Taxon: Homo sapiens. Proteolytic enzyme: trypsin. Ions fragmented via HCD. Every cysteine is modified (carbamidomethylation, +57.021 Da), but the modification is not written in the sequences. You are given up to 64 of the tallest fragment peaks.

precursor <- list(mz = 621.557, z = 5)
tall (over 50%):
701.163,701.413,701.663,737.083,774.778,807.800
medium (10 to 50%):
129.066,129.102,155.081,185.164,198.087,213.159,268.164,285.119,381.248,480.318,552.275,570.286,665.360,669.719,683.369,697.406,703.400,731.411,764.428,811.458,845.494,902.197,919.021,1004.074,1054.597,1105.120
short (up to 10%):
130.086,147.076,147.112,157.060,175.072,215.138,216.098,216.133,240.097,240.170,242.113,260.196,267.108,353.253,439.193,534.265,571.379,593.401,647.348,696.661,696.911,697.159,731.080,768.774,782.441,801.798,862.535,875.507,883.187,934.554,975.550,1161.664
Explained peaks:
* 147.112 = y1 +K
* 260.196 = y2 +L
* 571.379 = y5 +PTL
* 862.535 = y7 +KY
* 811.458 = y13²⁺
* 875.507 = y14²⁺ +K
* 919.021 = y15²⁺ +S
* 1004.074 = y17²⁺ +GL
* 669.719 = y17³⁺
* 1054.597 = y18²⁺ +T
* 703.400 = y18³⁺
* 1105.120 = y19²⁺ +T
* 737.083 = y19³⁺
* 1161.664 = y20²⁺ +L
* 774.778 = y20³⁺
* 807.800 = y21³⁺ +V
* 845.494 = y22³⁺ +L
* 883.187 = y23³⁺ +I
* 902.197 = y24³⁺ +G
* 934.554 = y25³⁺ +P
* 129.066 = b2 +GA
* 216.098 = b3 +S
* 570.286 = b7
* 683.369 = b8 +L
* 782.441 = b9 +V
* 129.102 = y1-H2O
* 130.086 = y1-NH3
* 198.087 = b3-H2O
* 285.119 = b4-H2O
* 439.193 = b6-H2O
* 552.275 = b7-H2O
* 665.360 = b8-H2O
* 764.428 = b9-H2O
* 147.076 = internal SS-CO
* 155.081 = internal PG
* 157.060 = internal SS-H2O
* 175.072 = internal SS
* 185.164 = internal LV-CO
* 213.159 = internal LV
* 215.138 = internal LT
* 216.133 = internal SK
* 242.113 = internal SPG
* 268.164 = internal PGI
* 381.248 = internal PGIL
* 480.318 = internal PGILV
* 593.401 = internal PGILVL
Top hit: GASSPGILVLTTGLSKPFMRLDKYPTLLK
Certainty: confident
Modified residues: none
Elemental formula: C143H239N35O39S
Calculated monoisotopic mass: 3102.7515 Da
Share of listed intensity explained: 71%
From protein: Rho guanine nucleotide exchange factor 7 (ARHGEF7, Q14155)
Protein's organism: Homo sapiens
Observed mass: 3102.749 Da
Order not fixed by the main ion series: G1-A2, G13-L14, P17-D22, K23-Y24, P25-L27